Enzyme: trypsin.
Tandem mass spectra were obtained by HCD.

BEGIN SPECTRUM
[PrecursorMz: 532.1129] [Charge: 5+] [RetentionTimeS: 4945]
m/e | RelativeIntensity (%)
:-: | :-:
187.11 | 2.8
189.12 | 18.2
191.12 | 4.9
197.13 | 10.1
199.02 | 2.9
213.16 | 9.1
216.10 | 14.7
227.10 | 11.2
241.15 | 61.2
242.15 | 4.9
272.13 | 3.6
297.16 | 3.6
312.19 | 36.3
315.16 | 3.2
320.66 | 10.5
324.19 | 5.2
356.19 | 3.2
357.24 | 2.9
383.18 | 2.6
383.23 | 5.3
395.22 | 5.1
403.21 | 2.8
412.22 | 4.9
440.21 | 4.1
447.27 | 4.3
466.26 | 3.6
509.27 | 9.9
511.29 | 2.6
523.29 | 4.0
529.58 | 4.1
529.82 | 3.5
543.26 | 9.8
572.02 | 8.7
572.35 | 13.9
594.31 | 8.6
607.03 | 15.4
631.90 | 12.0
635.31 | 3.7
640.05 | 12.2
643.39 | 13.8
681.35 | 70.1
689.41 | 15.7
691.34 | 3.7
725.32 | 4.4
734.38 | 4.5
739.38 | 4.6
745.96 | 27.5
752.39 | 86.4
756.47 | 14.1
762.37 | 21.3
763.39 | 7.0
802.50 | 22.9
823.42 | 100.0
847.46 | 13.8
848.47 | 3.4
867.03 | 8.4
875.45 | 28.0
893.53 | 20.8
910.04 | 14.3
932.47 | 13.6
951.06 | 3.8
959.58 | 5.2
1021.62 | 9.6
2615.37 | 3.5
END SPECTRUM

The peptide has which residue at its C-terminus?
Arginine (R).

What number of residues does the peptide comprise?
23 residues.

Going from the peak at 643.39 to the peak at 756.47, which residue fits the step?
Difference 113.08, in line with leucine or isoleucine (L/I) (residue mass 113.08).

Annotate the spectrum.
y5 = 643.39, y6 +I = 756.47, y7 +H = 893.53, y7(2+) = 447.27, y8 +K = 1021.62, y10(2+) +KL = 631.90, y11(2+) +D = 689.41, y12(2+) +I = 745.96, y13(2+) +I = 802.50, y15(2+) +SQ = 910.04, y15(3+) = 607.03, y16(2+) +V = 959.58, y16(3+) = 640.05, b5 = 543.26, b5(2+) = 272.13, b6(2+) +P = 320.66, b7 +V = 739.38, y16-17(2+) = 951.06, internal-VSQ-18 = 297.16, internal-VSQ = 315.16, internal-INQ = 356.19, internal-PVVS = 383.23, internal-KGPE = 412.22

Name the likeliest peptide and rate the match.
MKGPEPVVSQIIDKLKHINQLLR (prob. 0.99)

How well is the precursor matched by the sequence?
With a calculated m/z of 532.1124, the error comes to +0.9 ppm.